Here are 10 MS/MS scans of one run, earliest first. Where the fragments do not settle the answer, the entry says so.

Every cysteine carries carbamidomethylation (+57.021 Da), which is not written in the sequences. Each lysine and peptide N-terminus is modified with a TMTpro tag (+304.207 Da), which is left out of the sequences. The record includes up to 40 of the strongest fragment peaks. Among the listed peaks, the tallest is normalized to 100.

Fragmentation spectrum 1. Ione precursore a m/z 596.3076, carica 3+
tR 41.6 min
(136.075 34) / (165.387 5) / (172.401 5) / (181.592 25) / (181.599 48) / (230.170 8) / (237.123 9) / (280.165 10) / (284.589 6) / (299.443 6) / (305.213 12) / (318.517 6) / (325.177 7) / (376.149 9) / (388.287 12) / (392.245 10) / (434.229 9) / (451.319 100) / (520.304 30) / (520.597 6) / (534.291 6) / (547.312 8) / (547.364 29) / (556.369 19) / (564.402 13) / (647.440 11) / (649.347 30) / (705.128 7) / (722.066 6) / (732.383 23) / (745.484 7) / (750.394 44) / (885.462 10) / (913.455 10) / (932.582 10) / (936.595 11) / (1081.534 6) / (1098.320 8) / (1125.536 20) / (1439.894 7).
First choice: SQETYET(+79.97)LK 0.99
What each peak is: y(1) 451.319, y(2) 564.402, b(1) 392.245, b(2) 520.304, b(3) 649.347, b(4) 750.394, b(5) 913.455, y(3)-H3PO4 647.440, b(4)-H2O 732.383, b(7)-H3PO4 1125.536, a(5) 885.462, immonium Y 136.075, cleaved tag 305.213

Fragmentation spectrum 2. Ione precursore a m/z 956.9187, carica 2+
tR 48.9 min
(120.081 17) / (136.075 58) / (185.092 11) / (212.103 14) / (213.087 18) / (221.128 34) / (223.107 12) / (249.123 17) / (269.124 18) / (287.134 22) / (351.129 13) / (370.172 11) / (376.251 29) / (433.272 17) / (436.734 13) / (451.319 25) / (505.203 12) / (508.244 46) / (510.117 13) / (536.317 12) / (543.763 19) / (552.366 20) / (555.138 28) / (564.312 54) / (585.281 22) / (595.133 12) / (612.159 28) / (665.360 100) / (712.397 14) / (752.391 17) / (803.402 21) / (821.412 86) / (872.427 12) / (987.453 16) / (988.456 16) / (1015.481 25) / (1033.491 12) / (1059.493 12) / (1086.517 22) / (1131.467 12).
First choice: AGMTSS(+79.97)PDATTGQTFG 0.98
What each peak is: y(2) 223.107, b(1) 376.251, b(2) 433.272, b(3) 564.312, b(4) 665.360, b(5) 752.391, b(8) 1131.467, b(6)-H3PO4 821.412, b(8)-H3PO4 1033.491, a(3) 536.317, int(TGQ-H2O) 269.124, int(TGQ) 287.134, immonium F 120.081

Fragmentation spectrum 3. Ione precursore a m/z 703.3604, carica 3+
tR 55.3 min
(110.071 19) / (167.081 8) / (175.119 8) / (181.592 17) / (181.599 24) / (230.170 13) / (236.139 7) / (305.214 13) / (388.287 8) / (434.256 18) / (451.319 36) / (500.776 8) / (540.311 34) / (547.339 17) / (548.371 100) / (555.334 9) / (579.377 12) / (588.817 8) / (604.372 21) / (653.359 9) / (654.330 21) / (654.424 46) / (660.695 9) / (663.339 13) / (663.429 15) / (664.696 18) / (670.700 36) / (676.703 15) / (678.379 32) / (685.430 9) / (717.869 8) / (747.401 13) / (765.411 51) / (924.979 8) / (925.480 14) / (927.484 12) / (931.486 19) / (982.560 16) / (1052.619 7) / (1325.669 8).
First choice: ELMSPS(+79.97)PPAEHPK 0.95
What each peak is: y(1) 451.319, y(2) 548.371, y(3) 685.430, y(6) 982.560, y(7)²⁺ 540.311, b(1) 434.256, b(2) 547.339, b(3) 678.379, b(4) 765.411, b(4)-H2O 747.401, b(6)-H3PO4 931.486, b(10)-H3PO4 1325.669, p-H3PO4³⁺ 670.700, immonium H 110.071, cleaved tag 305.214

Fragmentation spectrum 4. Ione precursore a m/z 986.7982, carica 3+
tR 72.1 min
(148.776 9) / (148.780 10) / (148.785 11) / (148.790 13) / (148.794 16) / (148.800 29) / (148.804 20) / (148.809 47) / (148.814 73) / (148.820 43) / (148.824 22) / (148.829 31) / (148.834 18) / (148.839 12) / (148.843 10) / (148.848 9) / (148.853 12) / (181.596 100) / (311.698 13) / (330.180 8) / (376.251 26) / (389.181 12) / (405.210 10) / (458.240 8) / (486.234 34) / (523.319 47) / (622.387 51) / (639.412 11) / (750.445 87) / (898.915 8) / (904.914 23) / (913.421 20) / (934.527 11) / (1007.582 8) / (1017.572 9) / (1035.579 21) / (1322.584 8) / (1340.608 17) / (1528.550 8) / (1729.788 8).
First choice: AFVQPSTPPYQPLSSHS(+79.97)SEETER 0.35; or AFVQPSTPPYQPLSSHSS(+79.97)EETER 0.25; or AFVQPSTPPYQPLSS(+79.97)HSSEETER 0.20; or AFVQPSTPPYQPLS(+79.97)SHSSEETER 0.10
Same sequence; the site is what is uncertain.
What each peak is (top candidate): y(3) 405.210, b(1) 376.251, b(2) 523.319, b(3) 622.387, b(4) 750.445, b(6) 934.527, b(7) 1035.579, y(12)-H3PO4 1340.608, y(16)-H3PO4²⁺ 913.421, b(7)-H2O 1017.572, a(7) 1007.582, int(PYQ) 389.181, int(PPYQ) 486.234

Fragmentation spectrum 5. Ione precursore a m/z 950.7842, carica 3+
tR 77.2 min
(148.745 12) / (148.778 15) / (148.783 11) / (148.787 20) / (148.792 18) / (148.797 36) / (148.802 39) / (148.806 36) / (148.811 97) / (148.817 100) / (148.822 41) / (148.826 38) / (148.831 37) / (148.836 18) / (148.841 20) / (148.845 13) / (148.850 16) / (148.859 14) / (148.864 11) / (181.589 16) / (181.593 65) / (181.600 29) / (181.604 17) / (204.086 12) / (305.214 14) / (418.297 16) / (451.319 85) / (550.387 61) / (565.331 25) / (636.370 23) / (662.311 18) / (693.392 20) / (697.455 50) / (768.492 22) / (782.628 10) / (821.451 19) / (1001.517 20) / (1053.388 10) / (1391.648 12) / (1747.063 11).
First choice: LM(+15.99)AGQEDSNGCINY(+79.97)EAFVK 0.90; or LM(+15.99)AGQEDS(+79.97)NGCINYEAFVK 0.05
Same sequence; the site is what is uncertain.
What each peak is (top candidate): y(1) 451.319, y(2) 550.387, y(3) 697.455, y(4) 768.492, b(1) 418.297, b(2) 565.331, b(3) 636.370, b(4) 693.392, b(5) 821.451, b(7)-CH4SO 1001.517, cleaved tag 305.214

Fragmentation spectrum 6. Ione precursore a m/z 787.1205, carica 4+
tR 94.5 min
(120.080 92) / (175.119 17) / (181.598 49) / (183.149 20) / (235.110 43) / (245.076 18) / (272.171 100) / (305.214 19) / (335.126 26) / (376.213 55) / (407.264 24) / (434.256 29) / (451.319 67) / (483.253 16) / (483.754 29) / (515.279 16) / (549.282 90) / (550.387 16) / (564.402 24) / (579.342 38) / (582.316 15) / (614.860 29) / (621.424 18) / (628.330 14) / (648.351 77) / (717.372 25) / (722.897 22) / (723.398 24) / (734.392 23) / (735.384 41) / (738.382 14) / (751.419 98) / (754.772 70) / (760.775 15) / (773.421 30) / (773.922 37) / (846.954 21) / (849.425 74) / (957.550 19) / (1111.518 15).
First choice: EDVSNFDDEFTSEAPILT(+79.97)PPREPR 0.99
What each peak is: y(1) 175.119, y(2) 272.171, y(6) 751.419, y(6)²⁺ 376.213, y(10)²⁺ 628.330, b(1) 434.256, b(2) 549.282, b(3) 648.351, b(4) 735.384, b(5) 849.425, b(7) 1111.518, y(6)-NH3 734.392, y(10)-H3PO4²⁺ 579.342, y(11)-H3PO4²⁺ 614.860, y(13)-H3PO4²⁺ 722.897, y(14)-H3PO4²⁺ 773.421, y(15)-H3PO4²⁺ 846.954, b(4)-H2O 717.372, int(DE) 245.076, immonium F 120.080, cleaved tag 305.214, y(13)-H3PO4²⁺ iso1 723.398, y(14)-H3PO4²⁺ iso1 773.922

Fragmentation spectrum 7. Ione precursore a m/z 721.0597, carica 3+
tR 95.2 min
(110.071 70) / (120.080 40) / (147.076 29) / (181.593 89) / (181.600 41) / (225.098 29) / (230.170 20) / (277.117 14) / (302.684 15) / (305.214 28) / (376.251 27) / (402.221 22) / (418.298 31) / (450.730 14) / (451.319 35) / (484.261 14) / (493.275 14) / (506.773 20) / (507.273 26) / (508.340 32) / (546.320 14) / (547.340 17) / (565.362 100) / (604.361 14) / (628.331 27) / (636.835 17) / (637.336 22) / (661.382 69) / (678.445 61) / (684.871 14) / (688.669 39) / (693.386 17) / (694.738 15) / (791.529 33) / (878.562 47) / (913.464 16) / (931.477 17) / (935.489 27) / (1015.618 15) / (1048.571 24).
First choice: ATS(+79.97)FQNLHSLLGGK 0.75; or AT(+79.97)SFQNLHSLLGGK 0.25
Same sequence; the site is what is uncertain.
What each peak is (top candidate): y(1) 451.319, y(2) 508.340, y(3) 565.362, y(4) 678.445, y(5) 791.529, y(6) 878.562, y(7) 1015.618, b(1) 376.251, b(3)-H3PO4 546.320, b(4)-H3PO4 693.386, b(6)-H3PO4 935.489, b(7)-H3PO4 1048.571, b(9)-H3PO4²⁺ 636.835, int(HS) 225.098, immonium H 110.071, immonium F 120.080, cleaved tag 305.214, b(9)-H3PO4²⁺ iso1 637.336

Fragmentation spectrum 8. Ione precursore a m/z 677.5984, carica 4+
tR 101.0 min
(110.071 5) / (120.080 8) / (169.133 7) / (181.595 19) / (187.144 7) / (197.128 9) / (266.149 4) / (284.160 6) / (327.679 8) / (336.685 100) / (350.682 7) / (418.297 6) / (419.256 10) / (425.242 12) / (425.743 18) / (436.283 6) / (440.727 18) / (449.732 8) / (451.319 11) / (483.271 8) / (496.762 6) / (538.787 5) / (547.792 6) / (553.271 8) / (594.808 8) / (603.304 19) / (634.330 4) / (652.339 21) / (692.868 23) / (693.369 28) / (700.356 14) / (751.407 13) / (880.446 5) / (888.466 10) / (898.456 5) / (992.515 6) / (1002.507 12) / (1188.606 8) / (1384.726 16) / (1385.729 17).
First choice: GGDS(+79.97)PPTITIPVSVNHVVSGSFR 0.99
What each peak is: y(5) 553.271, y(6) 652.339, y(7) 751.407, y(8) 888.466, y(9) 1002.507, y(11) 1188.606, y(11)²⁺ 594.808, y(13) 1384.726, y(13)²⁺ 692.868, b(2) 419.256, y(6)-H2O 634.330, b(4)-H3PO4 603.304, b(5)-H3PO4 700.356, b(7)-H3PO4 898.456, int(PVS-H2O) 266.149, int(PVS) 284.160, immonium H 110.071, immonium F 120.080, y(13)²⁺ iso1 693.369, y(13) iso1 1385.729

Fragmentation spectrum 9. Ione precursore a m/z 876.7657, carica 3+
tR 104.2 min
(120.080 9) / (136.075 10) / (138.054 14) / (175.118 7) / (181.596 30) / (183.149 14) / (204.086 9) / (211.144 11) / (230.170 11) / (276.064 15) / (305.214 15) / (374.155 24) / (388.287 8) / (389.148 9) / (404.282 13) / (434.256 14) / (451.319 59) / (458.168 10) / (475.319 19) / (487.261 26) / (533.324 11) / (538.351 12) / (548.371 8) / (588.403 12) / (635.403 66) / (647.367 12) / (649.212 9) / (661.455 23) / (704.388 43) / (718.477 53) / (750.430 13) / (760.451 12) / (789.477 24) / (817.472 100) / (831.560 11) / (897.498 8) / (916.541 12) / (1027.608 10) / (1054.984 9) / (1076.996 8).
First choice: EVNGLPIMES(+79.97)NYFDPSK 0.65; or EVNGLPIMESNY(+79.97)FDPSK 0.30
Same sequence; the site is what is uncertain.
What each peak is (top candidate): y(1) 451.319, y(2) 538.351, y(3) 635.403, y(4) 750.430, y(5) 897.498, b(1) 434.256, b(2) 533.324, b(3) 647.367, b(4) 704.388, b(5) 817.472, b(7) 1027.608, a(5) 789.477, int(LP-CO) 183.149, int(LP) 211.144, immonium F 120.080, immonium Y 136.075, cleaved tag 305.214

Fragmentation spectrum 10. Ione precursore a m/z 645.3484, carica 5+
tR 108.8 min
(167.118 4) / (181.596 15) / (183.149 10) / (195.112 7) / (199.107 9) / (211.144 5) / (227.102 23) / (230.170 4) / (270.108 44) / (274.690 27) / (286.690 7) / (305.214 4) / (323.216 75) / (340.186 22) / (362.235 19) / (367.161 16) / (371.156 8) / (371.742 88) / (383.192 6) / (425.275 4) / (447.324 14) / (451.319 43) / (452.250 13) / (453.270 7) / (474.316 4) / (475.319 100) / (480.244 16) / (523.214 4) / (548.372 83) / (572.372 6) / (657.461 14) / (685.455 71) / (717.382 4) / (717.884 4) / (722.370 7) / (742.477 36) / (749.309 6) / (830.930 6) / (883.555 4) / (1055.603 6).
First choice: GIPLPTGDTS(+79.97)PEPELLPGDPLPPPK 0.80; or GIPLPTGDT(+79.97)SPEPELLPGDPLPPPK 0.10
Same sequence; the site is what is uncertain.
What each peak is (top candidate): y(1) 451.319, y(2) 548.372, y(2)²⁺ 274.690, y(3)²⁺ 323.216, y(4) 742.477, y(4)²⁺ 371.742, b(1) 362.235, b(2) 475.319, b(3) 572.372, b(4) 685.455, b(6) 883.555, b(8) 1055.603, a(2) 447.324, a(4) 657.461, int(PP-CO) 167.118, int(IP-CO) 183.149, int(PP) 195.112, int(PT) 199.107, int(IP) 211.144, int(PE) 227.102, int(PGD) 270.108, int(PEL) 340.186, int(PGDP) 367.161, int(PTGD) 371.156, int(LPGD) 383.192, int(PELL) 453.270, int(PGDPL) 480.244, cleaved tag 305.214

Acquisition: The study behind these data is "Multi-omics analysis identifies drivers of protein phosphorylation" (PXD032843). Species: Mus musculus. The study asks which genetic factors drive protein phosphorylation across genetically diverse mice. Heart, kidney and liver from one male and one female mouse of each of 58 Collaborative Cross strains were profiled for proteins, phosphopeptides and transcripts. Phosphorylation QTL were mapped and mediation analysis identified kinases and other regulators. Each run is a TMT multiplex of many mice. Experimental condition: strain: Collaborative Cross strains (mixed in multiplex); material: heart; treatment: fasted 6 hours; extract: Fe-NTA phosphopeptide enrichment; multiplexed samples: male and female mice of 58 Collaborative Cross strains plus pooled reference. Enzyme used for proteolysis: trypsin. Fragmentation type: HCD.